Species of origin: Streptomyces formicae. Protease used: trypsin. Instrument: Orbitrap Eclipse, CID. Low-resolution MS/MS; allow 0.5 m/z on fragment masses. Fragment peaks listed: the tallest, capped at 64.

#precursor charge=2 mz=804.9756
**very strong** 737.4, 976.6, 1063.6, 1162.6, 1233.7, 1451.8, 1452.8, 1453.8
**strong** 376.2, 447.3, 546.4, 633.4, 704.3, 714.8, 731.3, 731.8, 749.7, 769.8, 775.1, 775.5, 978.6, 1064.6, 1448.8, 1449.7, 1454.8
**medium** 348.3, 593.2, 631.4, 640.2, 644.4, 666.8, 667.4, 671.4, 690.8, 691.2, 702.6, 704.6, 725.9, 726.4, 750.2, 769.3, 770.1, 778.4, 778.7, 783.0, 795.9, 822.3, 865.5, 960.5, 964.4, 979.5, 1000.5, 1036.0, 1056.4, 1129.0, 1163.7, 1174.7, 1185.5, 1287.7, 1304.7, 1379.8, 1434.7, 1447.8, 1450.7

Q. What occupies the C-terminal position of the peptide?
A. R (arginine).

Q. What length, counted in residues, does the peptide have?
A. Peptide length = 12 residues.

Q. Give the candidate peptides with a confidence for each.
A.
  [+304.2071]-AAVSPTFPVIFR: confident, 99%

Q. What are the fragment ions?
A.
- 631.4: y5
- 778.4: y6
- 976.6: y8
- 1063.6: y9
- 1162.6: y10
- 1233.7: y11
- 376.2: b1
- 447.3: b2
- 546.4: b3
- 633.4: b4
- 978.6: b7
- 1174.7: b9
- 1287.7: b10
- 1434.7: b11
- 960.5: b7-H2O
- 348.3: a1
- 795.9: p-H2O++
- 979.5: b7 isotope
- 1064.6: y9 isotope
- 1163.7: y10 isotope

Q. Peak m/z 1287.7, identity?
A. You are looking at b10 at m/z 1287.7, which corresponds to the first 10 residues (AAVSPTFPVI), charge 1+.

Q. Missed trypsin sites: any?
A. None present.

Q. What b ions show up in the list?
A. b1, b2, b3, b4, b7, b9, b10 and b11.

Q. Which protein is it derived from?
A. 2,4-dienoyl-CoA reductase [NADPH] (KY5_4256c, A0A291QCS1), residues 220 to 231.